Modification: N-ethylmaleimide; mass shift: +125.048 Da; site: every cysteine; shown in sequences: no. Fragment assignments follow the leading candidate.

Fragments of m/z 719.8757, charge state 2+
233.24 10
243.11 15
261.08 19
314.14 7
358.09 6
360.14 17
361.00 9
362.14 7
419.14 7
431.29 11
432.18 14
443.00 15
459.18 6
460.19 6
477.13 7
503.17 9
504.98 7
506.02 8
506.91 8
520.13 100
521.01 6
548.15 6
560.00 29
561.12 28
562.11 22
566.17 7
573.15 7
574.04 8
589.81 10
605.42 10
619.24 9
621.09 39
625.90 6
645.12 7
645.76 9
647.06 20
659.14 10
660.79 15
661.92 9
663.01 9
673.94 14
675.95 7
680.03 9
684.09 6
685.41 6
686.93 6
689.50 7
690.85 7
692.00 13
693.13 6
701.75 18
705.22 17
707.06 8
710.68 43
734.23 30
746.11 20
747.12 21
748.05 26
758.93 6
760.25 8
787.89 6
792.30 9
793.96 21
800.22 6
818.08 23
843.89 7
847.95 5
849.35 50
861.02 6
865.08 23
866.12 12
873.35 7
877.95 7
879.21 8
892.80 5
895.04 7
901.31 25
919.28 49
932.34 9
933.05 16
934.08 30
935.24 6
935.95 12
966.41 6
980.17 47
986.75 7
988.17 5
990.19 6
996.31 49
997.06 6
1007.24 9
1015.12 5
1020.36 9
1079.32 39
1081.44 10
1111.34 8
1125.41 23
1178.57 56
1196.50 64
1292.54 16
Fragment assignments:
* 520.13 = y4
* 621.09 = y5 +T
* 734.23 = y6 +L
* 849.35 = y7 +D
* 996.31 = y8 +F
* 1125.41 = y9 +E
* 1196.50 = y10 +A
* 243.11 = b2 +LE
* 314.14 = b3 +A
* 443.00 = b4 +E
* 705.22 = b6 +FD
* 818.08 = b7 +L
* 919.28 = b8 +T
* 1292.54 = b11 +PYL
* 503.17 = y4-NH3
* 800.22 = b7-H2O
* 901.31 = b8-H2O
* 710.68 = precursor-H2O++
* 521.01 = y4 isotope
Potential peptides:
1. LEAEFDLTPYLK (confidence 99%)
Share of listed intensity explained: 38%
Bond coverage: 8 of 11

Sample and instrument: Proteolytic enzyme: trypsin. Note that the data were acquired on Orbitrap Fusion Lumos with CID fragmentation. The fragment scans are low resolution (about ±0.5 m/z).